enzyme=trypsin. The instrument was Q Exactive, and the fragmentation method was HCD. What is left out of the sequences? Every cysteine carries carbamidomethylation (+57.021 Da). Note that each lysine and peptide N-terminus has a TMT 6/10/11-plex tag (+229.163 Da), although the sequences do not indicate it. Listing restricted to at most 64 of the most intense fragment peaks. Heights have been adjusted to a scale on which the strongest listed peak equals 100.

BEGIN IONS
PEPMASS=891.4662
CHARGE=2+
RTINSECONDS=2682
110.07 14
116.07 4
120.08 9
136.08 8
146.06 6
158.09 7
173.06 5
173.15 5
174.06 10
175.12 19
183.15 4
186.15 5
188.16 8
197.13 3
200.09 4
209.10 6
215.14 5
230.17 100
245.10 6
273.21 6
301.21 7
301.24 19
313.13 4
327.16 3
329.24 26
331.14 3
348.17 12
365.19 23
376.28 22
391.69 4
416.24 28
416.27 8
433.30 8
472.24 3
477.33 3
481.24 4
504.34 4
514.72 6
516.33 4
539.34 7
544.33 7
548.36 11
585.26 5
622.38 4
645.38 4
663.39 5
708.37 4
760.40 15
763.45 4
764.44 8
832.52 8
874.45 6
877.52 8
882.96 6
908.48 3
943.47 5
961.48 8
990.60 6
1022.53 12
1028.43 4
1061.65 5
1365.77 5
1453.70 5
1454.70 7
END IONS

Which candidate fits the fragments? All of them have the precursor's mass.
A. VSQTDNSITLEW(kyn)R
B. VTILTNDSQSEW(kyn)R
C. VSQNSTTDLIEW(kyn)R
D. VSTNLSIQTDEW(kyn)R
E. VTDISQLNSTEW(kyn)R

Candidate A. The matched b and y ions number 13 for A, 4 for B, 6 for C, 5 for D and 4 for E.

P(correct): 90%
Fragment assignments: 158.09 = y1-17, 175.12 = y1, 230.17 = whole tag, 301.24 = a1, 329.24 = b1, 348.17 = y2-17, 365.19 = y2, 416.27 = b2, 516.33 = a3, 544.33 = b3, 645.38 = b4, 708.37 = y5, 760.40 = b5, 874.45 = b6, 882.96 = p-17(2+), 908.48 = y7, 943.47 = b7-18, 961.48 = b7, 1022.53 = y8, 1453.70 = y12, 1454.70 = y12 iso1